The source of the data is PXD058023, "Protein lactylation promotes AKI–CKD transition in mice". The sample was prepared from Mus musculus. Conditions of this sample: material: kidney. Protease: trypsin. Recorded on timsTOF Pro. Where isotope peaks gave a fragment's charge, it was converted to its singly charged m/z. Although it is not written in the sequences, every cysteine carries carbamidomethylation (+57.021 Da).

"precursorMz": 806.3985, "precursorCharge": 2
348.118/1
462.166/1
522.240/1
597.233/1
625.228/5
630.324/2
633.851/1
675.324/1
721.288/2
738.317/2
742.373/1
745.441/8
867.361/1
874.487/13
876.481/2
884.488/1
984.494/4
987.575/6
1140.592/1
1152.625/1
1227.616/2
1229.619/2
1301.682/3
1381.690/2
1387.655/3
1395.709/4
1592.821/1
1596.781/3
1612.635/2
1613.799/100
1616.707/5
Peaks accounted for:
- 745.44: y6
- 874.49: y7 +E
- 987.58: y8 +I
- 1395.71: y11 +MNY
- 348.12: b3 +SEM
- 462.17: b4 +N
- 625.23: b5 +Y
- 738.32: b6 +I
- 867.36: b7 +E
- 721.29: b6-NH3
- 597.23: a5
- 522.24: internal MNYI
What it could be:
1. SEMNYIEGEK[+86.0368]VVK (confidence 0.85)
Modified residues: hydroxyisobutyrylation on K10 | Chemical formula: C70H114N16O25S | Monoisotopic mass: 1610.7862 Da | Share of listed intensity explained: 25% | Bond coverage: 6 of 12 | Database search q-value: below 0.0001 | From protein: Sorbin and SH3 domain-containing protein 1 (Sorbs1, Q62417) | Protein positions: 270-282 | Order taken from the database: S1-E2, G8-K13